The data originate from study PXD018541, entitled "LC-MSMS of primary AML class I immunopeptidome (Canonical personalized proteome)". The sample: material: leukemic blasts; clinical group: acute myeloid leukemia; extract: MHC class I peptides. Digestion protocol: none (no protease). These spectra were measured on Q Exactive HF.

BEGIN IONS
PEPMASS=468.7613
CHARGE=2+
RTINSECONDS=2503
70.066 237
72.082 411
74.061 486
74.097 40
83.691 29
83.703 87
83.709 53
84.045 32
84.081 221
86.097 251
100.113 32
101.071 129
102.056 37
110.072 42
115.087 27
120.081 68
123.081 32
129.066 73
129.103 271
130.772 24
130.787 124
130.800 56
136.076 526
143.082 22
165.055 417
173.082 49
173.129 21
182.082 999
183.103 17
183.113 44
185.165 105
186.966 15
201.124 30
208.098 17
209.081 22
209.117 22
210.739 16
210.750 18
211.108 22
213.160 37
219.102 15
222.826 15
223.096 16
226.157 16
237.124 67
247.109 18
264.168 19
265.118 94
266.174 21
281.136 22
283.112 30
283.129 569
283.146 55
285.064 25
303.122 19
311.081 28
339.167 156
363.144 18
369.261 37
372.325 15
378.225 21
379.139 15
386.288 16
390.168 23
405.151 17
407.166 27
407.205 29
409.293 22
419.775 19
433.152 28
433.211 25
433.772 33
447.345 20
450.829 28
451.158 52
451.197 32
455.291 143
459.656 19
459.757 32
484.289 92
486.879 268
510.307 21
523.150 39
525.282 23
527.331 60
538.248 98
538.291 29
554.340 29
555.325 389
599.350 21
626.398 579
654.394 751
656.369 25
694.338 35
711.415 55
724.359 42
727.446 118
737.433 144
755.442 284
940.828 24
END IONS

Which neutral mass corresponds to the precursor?
935.508 Da. Working: subtract the proton mass 1.00728 from the m/z, then multiply by 2.

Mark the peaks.
mz,ion
182.082,y1 +Y
283.129,y2 +T
724.359,y6
213.160,b2 +VI
369.261,b3 +R
484.289,b4 +D
555.325,b5 +A
654.394,b6 +V
755.442,b7 +T
378.225,b7++
265.118,y2-H2O
737.433,b7-H2O
185.165,a2
527.331,a5
626.398,a6
727.446,a7
459.757,prec-H2O++
173.129,int(VT-CO)
183.113,int(VT-H2O)
201.124,int(VT)
72.082,imm(V)
74.061,imm(T)
86.097,imm(L/I)
136.076,imm(Y)

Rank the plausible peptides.
VIRDAVTY
Confidence in the match: very strong, 99%